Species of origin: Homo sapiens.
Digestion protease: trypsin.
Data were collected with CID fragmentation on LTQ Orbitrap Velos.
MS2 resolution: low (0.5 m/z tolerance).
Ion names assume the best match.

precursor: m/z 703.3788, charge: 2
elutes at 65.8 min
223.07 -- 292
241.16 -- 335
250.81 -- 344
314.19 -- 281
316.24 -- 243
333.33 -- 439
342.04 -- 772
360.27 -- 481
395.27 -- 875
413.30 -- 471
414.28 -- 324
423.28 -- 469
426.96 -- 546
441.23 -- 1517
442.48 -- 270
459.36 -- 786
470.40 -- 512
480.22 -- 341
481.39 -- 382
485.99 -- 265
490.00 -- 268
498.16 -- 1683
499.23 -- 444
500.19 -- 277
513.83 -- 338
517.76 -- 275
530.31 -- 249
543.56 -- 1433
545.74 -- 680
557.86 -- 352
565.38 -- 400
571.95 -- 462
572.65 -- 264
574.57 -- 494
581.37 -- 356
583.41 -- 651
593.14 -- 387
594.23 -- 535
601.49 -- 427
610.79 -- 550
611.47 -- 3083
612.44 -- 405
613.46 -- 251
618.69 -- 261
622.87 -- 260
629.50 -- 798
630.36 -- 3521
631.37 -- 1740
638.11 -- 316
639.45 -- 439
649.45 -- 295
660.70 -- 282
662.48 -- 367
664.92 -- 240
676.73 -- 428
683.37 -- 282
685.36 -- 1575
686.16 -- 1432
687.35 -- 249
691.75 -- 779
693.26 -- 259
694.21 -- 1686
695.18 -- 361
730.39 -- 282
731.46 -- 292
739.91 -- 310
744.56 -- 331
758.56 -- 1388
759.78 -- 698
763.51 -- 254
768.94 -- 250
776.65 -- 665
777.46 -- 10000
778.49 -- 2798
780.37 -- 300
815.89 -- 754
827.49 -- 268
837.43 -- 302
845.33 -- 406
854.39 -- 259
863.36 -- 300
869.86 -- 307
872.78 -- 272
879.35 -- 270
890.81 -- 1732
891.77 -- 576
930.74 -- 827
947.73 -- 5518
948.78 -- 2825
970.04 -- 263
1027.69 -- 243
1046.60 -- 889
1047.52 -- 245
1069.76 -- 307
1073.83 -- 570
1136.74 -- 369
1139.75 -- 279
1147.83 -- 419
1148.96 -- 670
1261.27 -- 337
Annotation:
241.16: b2-H2O
333.33: y3
360.27: b3
441.23: b4-H2O
459.36: b4
498.16: b5-H2O
499.23: b5-H2O iso1
543.56: y5
611.47: b6-H2O
629.50: b6
630.36: y6
631.37: y6 iso1
694.21: p-H2O 2+
758.56: b7-H2O
776.65: b7
777.46: y7
778.49: y7 iso1
890.81: y8
891.77: y8 iso1
930.74: y9-NH3
947.73: y9
948.78: y9 iso1
1046.60: y10
1047.52: y10 iso1
1073.83: b10
1147.83: y11
Possible identities:
  EETVGIFSPLSVK, very strong, 99%
PTMs: none | Formula: C64H104N14O21 | Error: -5.0 ppm | Explained intensity: 61% | Bond coverage: 8 of 12 | Precursor neutral mass: 1404.743 Da | Residues whose order the peaks leave open: P9-L10, S11-K13